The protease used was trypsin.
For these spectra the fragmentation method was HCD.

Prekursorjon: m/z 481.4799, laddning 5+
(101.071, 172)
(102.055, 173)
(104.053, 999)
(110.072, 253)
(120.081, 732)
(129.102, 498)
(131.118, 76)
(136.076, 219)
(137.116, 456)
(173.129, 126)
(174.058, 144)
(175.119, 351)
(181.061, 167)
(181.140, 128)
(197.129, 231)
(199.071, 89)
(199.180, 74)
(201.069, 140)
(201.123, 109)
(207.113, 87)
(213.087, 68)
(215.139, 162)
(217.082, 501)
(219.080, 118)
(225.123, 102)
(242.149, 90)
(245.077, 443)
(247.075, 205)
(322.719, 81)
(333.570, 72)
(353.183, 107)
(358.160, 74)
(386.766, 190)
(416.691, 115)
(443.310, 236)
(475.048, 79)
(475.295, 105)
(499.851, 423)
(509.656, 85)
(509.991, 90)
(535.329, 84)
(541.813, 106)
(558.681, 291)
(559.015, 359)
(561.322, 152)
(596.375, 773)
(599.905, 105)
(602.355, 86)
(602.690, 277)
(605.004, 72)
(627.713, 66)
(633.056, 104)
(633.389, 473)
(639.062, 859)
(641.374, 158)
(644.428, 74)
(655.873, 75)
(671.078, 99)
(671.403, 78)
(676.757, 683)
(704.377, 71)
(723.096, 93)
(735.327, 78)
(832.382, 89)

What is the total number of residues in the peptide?
It contains 20 residues.

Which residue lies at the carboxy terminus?
R, that is, arginine.

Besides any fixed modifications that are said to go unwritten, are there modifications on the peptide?
None.

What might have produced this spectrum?
MDELQLFRGDTVLLKGKKRR 99%

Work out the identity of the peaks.
- Q immonium, 101.071
- E immonium, 102.055
- M immonium, 104.053
- F immonium, 120.081
- int(TV-CO), 173.129
- y1, 175.119
- int(DT-H2O), 199.071
- int(TV), 201.123
- int(DT), 217.082
- a2, 219.080
- int(LQ), 242.149
- int(DE), 245.077
- b2, 247.075
- y5 2+, 322.719
- y8 3+, 333.570
- int(DEL), 358.160
- y6 2+, 386.766
- y7 2+, 443.310
- y8 2+, 499.851
- y13 3+, 509.656
- y13 3+ isotope, 509.991
- y14 3+, 558.681
- y14 3+ isotope, 559.015
- y15 3+, 596.375
- y10 2+, 599.905
- y16 3+, 639.062
- y5, 644.428
- y17 3+, 676.757

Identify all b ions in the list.
b2.

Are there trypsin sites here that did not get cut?
The chain stayed uncut after R8, K15, K17, K18 and R19, which makes 5.

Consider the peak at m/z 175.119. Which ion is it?
That's y1 at m/z 175.119, in other words the last residue (R), charge 1+.